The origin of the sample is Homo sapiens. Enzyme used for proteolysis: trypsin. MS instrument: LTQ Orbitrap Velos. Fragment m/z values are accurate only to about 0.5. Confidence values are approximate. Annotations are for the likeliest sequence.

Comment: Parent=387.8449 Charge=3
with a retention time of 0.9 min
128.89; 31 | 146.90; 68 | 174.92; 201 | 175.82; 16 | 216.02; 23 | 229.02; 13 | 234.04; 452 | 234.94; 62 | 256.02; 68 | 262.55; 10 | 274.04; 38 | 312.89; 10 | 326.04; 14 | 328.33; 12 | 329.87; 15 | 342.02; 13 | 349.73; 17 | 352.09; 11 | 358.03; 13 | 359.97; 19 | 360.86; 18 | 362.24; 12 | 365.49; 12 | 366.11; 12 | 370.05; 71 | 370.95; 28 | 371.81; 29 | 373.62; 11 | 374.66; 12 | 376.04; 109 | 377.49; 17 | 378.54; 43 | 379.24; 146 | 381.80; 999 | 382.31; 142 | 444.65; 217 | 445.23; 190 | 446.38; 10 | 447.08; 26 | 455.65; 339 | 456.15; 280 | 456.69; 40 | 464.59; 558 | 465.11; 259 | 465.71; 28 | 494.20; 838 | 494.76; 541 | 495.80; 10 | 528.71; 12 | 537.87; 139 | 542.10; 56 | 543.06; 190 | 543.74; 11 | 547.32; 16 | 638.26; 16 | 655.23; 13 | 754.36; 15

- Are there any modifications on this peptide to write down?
  The answer is no.

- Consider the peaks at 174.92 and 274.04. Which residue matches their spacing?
  Between the peaks lies a gap of 99.12, matching valine (V), for which the residue mass is 99.07.

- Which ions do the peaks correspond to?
  y2 234.04; y8++ 444.65; y9++ 494.20; y10++ 537.87; b2 174.92; b3 274.04; b7++ 371.81; b9++ 464.59; y2-H2O 216.02; y7-H2O++ 379.24; b3-H2O 256.02; b9-H2O++ 455.65; p-H2O+++ 381.80

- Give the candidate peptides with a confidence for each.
  * SSVIHCDADSK 99%

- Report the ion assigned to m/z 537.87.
  The signal at m/z 537.87 corresponds to y10++, namely the last 10 residues (SVIHCDADSK), charge 2+.

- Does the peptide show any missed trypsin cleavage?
  None were missed.

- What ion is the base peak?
  m/z 381.80 represents p-H2O+++, namely the whole peptide after loss of water.

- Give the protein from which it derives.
  C4b-binding protein alpha chain (C4BPA, P04003), residues 276 to 286.